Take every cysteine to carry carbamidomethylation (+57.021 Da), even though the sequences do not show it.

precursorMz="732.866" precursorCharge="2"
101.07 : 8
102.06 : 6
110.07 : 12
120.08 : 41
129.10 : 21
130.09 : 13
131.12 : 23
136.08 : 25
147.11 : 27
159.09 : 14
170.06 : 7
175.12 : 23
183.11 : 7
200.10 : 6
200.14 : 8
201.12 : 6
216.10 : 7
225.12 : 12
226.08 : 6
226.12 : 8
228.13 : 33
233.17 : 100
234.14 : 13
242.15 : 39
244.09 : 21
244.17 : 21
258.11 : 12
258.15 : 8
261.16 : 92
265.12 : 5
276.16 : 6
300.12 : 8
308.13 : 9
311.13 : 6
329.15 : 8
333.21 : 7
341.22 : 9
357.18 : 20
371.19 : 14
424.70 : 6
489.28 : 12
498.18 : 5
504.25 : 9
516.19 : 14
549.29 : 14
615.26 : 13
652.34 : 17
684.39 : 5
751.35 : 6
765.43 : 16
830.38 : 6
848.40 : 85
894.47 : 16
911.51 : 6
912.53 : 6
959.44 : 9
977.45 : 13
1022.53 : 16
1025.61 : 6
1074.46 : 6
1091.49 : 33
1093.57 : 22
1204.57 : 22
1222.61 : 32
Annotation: {"102.06": "imm. E", "120.08": "imm. F", "129.10": "y1-H2O", "130.09": "y1-NH3", "147.11": "y1", "200.14": "internal-IN-CO", "216.10": "internal-NE-CO", "226.08": "internal-NE-H2O", "228.13": "internal-IN", "233.17": "a2", "234.14": "y2", "244.09": "internal-NE", "261.16": "b2", "300.12": "internal-PSD", "333.21": "y3", "357.18": "internal-INE", "424.70": "y8++", "504.25": "internal-FINE", "516.19": "internal-PSDSE", "549.29": "y5", "615.26": "internal-PSDSEV", "751.35": "y7", "830.38": "y8-H2O", "848.40": "y8", "959.44": "y9-H2O", "977.45": "y9", "1074.46": "y10-NH3", "1091.49": "y10", "1204.57": "y11"}
Call: IFINEPSDSEVSK [confident]
Calculated mass: 1463.7144 Da; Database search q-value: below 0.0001; Protein match: Uncharacterized protein (C17E7.9, Q965M7); Order not shown by the fragments: I1-F2, S7-D8, S9-E10

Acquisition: Species in the dataset: Caenorhabditis elegans and Homo sapiens. Digestion of the proteins employed trypsin. The instrument in this experiment was Q Exactive HF; ions were fragmented by HCD.